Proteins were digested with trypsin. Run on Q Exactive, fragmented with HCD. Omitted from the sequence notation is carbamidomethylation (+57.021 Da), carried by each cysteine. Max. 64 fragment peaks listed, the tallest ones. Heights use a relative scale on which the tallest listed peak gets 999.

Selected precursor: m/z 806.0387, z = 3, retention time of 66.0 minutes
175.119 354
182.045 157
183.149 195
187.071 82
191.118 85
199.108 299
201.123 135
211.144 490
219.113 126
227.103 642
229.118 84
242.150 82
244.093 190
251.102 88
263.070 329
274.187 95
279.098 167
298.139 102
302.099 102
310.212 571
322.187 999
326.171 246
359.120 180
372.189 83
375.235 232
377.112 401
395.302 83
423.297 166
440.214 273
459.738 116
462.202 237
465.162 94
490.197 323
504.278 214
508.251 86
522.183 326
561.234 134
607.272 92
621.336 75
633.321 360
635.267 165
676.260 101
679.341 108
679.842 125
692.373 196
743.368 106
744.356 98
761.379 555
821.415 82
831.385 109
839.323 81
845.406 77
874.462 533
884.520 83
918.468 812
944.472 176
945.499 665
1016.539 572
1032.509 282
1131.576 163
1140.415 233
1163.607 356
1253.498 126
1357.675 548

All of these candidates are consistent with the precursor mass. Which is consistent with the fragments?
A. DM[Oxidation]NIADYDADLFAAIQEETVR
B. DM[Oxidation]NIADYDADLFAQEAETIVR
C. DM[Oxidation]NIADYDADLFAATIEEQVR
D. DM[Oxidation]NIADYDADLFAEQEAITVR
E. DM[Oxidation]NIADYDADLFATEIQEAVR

(A)
b and y ions with a match: 18 for A, 13 for B, 14 for C, 14 for D and 13 for E.

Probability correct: 99%
Identified fragments: y1 at 175.119; b2 at 263.070; y2 at 274.187; int DAD at 302.099; y6-H2O(2+) at 372.189; y3 at 375.235; b3 at 377.112; a4 at 462.202; int ADYD at 465.162; b4 at 490.197; y4 at 504.278; b5 at 561.234; y5 at 633.321; b6 at 676.260; y6-H2O at 743.368; y6-NH3 at 744.356; y6 at 761.379; b7 at 839.323; y7 at 874.462; y8 at 945.499; y9 at 1016.539; b10 at 1140.415; y10 at 1163.607; b11 at 1253.498
Likely interfering peptide: YDQDIPLVIPEVNPEALADFR, charge 3, m/z 805.41; its peaks: b2 at 279.098; y2 at 322.187; y4 at 508.251; b4 at 522.183; y5 at 621.336; b5 at 635.267; y6 at 692.373; y7 at 821.415; b7 at 845.406; y8 at 918.468; b8 at 944.472; y9 at 1032.509; y10 at 1131.576; y12 at 1357.675